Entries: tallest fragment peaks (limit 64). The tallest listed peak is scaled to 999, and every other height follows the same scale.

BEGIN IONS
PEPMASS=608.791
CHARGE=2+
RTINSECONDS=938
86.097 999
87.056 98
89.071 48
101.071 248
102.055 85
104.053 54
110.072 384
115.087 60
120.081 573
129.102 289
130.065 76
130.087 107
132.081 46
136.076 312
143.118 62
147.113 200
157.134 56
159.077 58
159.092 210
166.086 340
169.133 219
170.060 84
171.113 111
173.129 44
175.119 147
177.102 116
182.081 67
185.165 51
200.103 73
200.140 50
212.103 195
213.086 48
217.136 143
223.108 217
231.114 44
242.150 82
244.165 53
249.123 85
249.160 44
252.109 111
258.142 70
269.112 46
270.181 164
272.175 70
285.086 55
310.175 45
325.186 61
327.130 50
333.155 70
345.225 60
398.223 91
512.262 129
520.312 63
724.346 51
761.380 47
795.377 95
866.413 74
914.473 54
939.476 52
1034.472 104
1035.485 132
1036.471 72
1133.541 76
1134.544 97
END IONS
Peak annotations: 86.097 [L/I immonium], 87.056 [N immonium], 101.071 [Q immonium], 110.072 [H immonium], 120.081 [F immonium], 166.086 [y1], 223.108 [y2], 327.130 [int. NPD], 333.155 [y3-H2O], 398.223 [b3], 512.262 [b4], 724.346 [b6], 795.377 [b7], 866.413 [b8], 1034.472 [b10-NH3]
Possible peptides: {"FLHNPDAAQGF": "very high, 99%"}
Backbone bonds with an ion: 7 of 10
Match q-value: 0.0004
Protein match: Methanethiol oxidase (SELENBP1, Q13228)
Location: 255-265
Cleavage: one end was not made by the enzyme

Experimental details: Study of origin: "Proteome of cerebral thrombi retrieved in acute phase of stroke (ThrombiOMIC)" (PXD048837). Taxonomy: Homo sapiens. Enzyme: trypsin. Instrument: Q Exactive; fragmentation: HCD.